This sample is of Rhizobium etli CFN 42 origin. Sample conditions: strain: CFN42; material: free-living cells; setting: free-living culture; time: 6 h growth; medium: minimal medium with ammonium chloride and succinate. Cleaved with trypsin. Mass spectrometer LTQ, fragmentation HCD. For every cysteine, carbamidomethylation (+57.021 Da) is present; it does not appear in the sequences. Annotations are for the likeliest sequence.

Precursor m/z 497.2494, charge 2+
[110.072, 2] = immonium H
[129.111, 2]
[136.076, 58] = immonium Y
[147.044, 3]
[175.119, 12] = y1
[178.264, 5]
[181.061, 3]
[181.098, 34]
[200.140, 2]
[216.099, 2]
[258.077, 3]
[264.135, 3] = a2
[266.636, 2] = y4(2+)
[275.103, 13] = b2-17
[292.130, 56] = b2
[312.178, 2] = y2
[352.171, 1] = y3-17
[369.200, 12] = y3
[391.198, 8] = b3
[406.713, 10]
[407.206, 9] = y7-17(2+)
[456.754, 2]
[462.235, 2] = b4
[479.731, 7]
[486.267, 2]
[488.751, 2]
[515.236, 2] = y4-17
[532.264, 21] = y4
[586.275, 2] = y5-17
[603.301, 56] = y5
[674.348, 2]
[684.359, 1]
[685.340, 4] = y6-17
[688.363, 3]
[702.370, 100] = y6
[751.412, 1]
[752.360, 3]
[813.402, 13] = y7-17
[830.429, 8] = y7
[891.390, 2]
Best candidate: YQVAYGHR, 0.99
Formula: C45H64N14O12; Theoretical neutral mass: 992.4828 Da; Bond coverage: 7 of 7; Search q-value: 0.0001; Protein match: Plasmid partitioning protein RepBf2 (repBf2, Q2JZ82); Species: Rhizobium etli; Order taken from the database: none